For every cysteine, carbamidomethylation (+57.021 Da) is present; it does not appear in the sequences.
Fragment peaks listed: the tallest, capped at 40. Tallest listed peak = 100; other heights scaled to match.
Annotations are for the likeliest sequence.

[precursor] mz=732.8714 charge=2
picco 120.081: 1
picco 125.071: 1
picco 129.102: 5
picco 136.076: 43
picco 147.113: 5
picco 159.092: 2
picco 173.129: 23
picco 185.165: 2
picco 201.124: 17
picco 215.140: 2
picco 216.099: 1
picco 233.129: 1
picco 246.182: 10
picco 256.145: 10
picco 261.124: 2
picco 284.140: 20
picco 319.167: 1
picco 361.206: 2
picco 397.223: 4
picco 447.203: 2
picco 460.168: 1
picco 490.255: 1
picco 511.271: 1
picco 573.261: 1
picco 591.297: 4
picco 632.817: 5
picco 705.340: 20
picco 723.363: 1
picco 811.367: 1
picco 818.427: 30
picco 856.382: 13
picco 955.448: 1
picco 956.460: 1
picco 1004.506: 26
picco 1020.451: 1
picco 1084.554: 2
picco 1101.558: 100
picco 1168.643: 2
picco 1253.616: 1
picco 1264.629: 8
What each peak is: y1+ 147.113, y2+ 246.182, y3+ 361.206, y4+ 490.255, y5+ 591.297, y6+ 705.340, y7+ 818.427, y8+ 1004.506, y9+ 1101.558, y10+ 1264.629, y10++ 632.817, b2+ 201.124, y1-H2O+ 129.102, a2+ 173.129, int. NT 216.099, int. YP-CO 233.129, int. PW-CO 256.145, int. YP 261.124, int. PW 284.140, int. PWI 397.223, int. YPW 447.203, int. NTED 460.168, int. PWIN 511.271, Imm-Y 136.076, Imm-W 159.092
Potential peptides:
1) SLYPWINTEDVK, probability 99%
PTMs: none | Molecular formula: C68H101N15O21 | Theoretical neutral mass: 1463.7296 Da | Explained intensity: 91% | Bond coverage: 10 of 11 | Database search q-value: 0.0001 | Protein match: FAD-dependent oxidoreductase domain-containing protein 1 (LOC113501368, A0A7E5WCZ6) | Location: 181-192 | Neutral mass: 1463.728 Da | Residues whose order the peaks leave open: S1-L2

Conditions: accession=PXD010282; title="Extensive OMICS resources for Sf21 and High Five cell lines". The study's record names Spodoptera frugiperda and Trichoplusia ni. Conditions of this sample: strain: High Five; material: cells; extract: tryptic peptides, high pH reversed-phase prefractionated; method: MaxQuant Andromeda peak list, HCD FTMS. Proteins were subjected to digestion with trypsin. These are deconvoluted peaks, so an ion of higher charge, the precursor included, can appear at its 1+ m/z.